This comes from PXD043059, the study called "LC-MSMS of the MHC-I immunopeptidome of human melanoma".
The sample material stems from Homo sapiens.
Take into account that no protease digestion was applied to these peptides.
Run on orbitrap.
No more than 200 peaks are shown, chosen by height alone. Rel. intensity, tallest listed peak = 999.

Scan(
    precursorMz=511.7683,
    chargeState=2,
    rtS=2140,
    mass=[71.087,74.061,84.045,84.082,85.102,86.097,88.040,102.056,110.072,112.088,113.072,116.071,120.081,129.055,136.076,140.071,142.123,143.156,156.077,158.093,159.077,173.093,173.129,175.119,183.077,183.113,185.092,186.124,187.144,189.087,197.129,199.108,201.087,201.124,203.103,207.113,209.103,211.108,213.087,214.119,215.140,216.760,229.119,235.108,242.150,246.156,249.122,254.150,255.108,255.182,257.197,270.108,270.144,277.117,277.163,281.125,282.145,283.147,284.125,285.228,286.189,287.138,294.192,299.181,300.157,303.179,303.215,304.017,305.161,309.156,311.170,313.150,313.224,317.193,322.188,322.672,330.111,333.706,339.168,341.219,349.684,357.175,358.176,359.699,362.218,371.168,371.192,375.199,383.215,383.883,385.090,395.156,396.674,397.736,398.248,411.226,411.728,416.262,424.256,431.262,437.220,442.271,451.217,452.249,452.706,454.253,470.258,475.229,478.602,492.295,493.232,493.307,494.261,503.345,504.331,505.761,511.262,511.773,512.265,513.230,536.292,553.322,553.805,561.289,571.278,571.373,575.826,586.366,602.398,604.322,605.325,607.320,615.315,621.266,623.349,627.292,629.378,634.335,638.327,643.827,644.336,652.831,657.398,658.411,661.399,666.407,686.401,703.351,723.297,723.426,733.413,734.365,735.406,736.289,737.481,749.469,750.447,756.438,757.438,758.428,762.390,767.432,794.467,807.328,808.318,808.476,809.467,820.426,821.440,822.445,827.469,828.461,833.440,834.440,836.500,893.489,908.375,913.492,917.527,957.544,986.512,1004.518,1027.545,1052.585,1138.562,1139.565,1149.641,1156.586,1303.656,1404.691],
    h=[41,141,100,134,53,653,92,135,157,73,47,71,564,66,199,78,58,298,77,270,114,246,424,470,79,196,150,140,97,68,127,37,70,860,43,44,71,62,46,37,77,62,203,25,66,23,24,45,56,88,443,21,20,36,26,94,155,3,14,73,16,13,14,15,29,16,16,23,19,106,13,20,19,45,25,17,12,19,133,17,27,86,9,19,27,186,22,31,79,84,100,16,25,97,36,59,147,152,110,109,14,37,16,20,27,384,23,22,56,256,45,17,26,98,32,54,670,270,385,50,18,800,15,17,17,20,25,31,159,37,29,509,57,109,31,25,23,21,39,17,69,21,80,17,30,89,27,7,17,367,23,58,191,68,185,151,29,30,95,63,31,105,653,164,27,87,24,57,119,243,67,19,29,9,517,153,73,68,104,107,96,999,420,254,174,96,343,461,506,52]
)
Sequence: EASKDGLFR, 99%
Elemental formula: C44H71N13O15
Explained intensity: 20%
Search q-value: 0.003
Taxon: Homo sapiens
Precursor neutral mass: 1021.522 Da
Fragment ions:
- 175.119: y1
- 322.188: y2
- 492.295: y4
- 607.320: y5
- 735.406: y6
- 822.445: y7
- 411.728: y7²⁺
- 893.489: y8
- 201.087: b2
- 158.093: y1-NH3
- 305.161: y2-NH3
- 359.699: y6-NH3²⁺
- 183.077: b2-H2O
- 270.108: b3-H2O
- 102.056: a1
- 173.093: a2
- 84.045: Imm-E-H2O
- 84.082: Imm-K-NH3
- 86.097: Imm-L/I
- 88.040: Imm-D
- 112.088: Imm-R-NH3
- 120.081: Imm-F